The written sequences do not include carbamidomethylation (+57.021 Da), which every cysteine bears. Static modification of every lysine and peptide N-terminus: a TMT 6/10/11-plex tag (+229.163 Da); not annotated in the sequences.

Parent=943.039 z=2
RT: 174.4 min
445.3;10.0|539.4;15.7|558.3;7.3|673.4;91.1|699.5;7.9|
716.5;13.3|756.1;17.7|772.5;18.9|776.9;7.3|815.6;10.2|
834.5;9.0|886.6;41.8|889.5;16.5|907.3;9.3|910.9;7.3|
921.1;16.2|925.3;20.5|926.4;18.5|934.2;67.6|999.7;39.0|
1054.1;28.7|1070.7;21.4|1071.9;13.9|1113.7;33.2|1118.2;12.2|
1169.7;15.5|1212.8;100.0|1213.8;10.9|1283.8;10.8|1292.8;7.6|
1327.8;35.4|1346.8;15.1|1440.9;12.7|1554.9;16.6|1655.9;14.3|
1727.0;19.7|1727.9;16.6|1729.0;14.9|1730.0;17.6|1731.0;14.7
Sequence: TNLDVNLAVNNLLSR (near certain, 99%)
Modified residues: only the fixed ones
Formula: C78[13C]4H142N23[15N]O26
Explained intensity: 64%
Backbone bonds with an ion: 9 of 14
Protein: E3 ubiquitin-protein ligase UBR5 (UBR5, O95071)
Assigned peaks: 445.3 [b2] | 558.3 [b3] | 673.4 [b4] | 699.5 [y6-17] | 716.5 [y6] | 772.5 [b5] | 815.6 [y7] | 886.6 [y8 or b6] | 934.2 [precursor-18^2+] | 999.7 [y9] | 1070.7 [b8] | 1113.7 [y10] | 1169.7 [b9] | 1212.8 [y11] | 1213.8 [y11 isotope] | 1283.8 [b10] | 1327.8 [y12] | 1440.9 [y13] | 1554.9 [y14]

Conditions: In terms of species, the sample is from Homo sapiens. Digestion protease: trypsin. Peptides were fragmented with CID and the spectra were recorded on Orbitrap Fusion Lumos. Low-resolution MS/MS; allow 0.5 m/z on fragment masses.